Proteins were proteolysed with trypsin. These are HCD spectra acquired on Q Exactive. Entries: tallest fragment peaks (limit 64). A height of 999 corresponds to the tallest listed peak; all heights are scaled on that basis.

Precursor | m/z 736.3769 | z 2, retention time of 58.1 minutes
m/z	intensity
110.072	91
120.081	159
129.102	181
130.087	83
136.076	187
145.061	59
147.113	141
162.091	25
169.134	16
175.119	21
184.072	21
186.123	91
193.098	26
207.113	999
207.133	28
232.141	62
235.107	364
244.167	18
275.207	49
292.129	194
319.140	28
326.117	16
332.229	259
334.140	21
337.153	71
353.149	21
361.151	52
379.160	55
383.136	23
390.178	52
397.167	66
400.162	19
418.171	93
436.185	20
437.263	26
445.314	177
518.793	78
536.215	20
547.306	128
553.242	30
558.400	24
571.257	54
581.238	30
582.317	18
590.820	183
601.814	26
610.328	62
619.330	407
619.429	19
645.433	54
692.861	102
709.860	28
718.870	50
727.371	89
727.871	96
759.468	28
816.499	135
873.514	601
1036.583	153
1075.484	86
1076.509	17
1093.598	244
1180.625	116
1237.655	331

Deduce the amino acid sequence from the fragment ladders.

At charge 2+, a precursor m/z of 736.3769 gives a neutral mass of 1470.739 Da.

In the y series, reading runs from the C-terminus and begins at water plus a proton (19.018):
y1 147.113: +128.095 = K
y2 275.207: +128.094 = K
y3 332.229: +57.022 = G
y4 445.314: +113.085 = L/I
y5 558.400: +113.086 = L/I
y6 645.433: +87.033 = S
y7 759.468: +114.035 = N
y8 816.499: +57.031 = G
y9 873.514: +57.015 = G
y10 1036.583: +163.069 = Y
y11 1093.598: +57.015 = G
y12 1180.625: +87.027 = S
y13 1237.655: +57.030 = G
Delta mass, final y ion to intact peptide (MH+): 234.09 = a mass that would fit A + Y, or F + S

b ions: N-terminus first, starting mass one proton (1.007):
b2 235.107: +234.100 = a mass that would fit A + Y, or F + S, or H + P
b3 292.129: +57.022 = G
b4 379.160: +87.031 = S
b5 436.185: +57.025 = G

The steps fix [234.100 Da]GSGYGGNSLLGKK, where a mass stands for residues that they leave open. I and L are not distinguished.

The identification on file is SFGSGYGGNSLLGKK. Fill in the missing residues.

234.100: SF, 234.100 by calculation
Its calculated mass is 1470.747 Da, and the precursor gives 1470.739.

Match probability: 0.99
Annotation:
207.11 a2+
873.51 y9+
619.33 y13++
235.11 b2+
1237.66 y13+
332.23 y3+
1093.60 y11+
292.13 b3+
136.08 imm(Y)
590.82 y12++
129.10 y1-H2O+
445.31 y4+
120.08 imm(F)
1036.58 y10+
147.11 y1+
816.50 y8+
547.31 y11++
1180.63 y12+
692.86 y14++
727.87 parent-NH3++
418.17 b5-H2O+
186.12 internal GK
727.37 parent-H2O++
130.09 y1-NH3+
518.79 y10++
610.33 y13-H2O++
145.06 internal GS
379.16 b4+
645.43 y6+
361.15 b4-H2O+
275.21 y2+
581.24 b6-H2O+
759.47 y7+
437.26 y9++
558.40 y5+
436.19 b5+